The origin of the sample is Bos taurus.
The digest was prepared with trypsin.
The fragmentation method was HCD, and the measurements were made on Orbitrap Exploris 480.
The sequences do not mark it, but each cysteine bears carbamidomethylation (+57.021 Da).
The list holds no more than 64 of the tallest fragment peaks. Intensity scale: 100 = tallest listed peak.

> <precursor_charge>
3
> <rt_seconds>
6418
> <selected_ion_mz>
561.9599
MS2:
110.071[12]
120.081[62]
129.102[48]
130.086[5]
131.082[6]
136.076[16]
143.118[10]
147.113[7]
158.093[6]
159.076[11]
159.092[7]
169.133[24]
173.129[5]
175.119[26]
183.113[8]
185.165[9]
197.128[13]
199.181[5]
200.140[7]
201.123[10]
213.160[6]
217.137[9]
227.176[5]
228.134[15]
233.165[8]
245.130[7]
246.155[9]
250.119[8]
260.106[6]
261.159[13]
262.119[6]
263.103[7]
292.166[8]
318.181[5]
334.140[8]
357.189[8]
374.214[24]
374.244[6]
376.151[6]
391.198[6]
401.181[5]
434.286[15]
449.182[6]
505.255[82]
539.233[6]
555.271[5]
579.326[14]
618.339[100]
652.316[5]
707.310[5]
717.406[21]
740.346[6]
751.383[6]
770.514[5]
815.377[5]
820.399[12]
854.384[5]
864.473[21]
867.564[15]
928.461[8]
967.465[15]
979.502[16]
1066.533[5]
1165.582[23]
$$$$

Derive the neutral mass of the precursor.
Neutral mass = 3 × (m/z − 1.00728) = 1682.858 Da.

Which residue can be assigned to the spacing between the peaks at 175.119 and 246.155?
That is a gap of 71.036, so it matches alanine (A) (residue mass 71.037).

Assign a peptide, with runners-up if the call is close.
INYKWDFVIMQAR [high, 99%]

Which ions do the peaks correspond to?
- y5, 618.339
- y4, 505.255
- immonium F, 120.081
- y1, 175.119
- y3, 374.214
- y9, 1165.582
- y6, 717.406
- y7, 864.473
- y8, 979.502
- immonium Y, 136.076
- b2, 228.134
- b7, 967.465
- b6, 820.399
- y2, 246.155
- IM-CO internal, 217.137
- VI-CO internal, 185.165
- y3-NH3, 357.189
- YK internal, 292.166
- DF internal, 263.103
- a2, 200.140
- immonium W, 159.092
- IM internal, 245.130
- WDF internal, 449.182
- y1-NH3, 158.093
- VI internal, 213.160
- b3, 391.198
- MQ internal, 260.106
- b8, 1066.533

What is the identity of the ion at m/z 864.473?
What appears at m/z 864.473 is y7, namely the last 7 residues (FVIMQAR), charge 1+.

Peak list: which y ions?
y1, y2, y3, y4, y5, y6, y7, y8 and y9.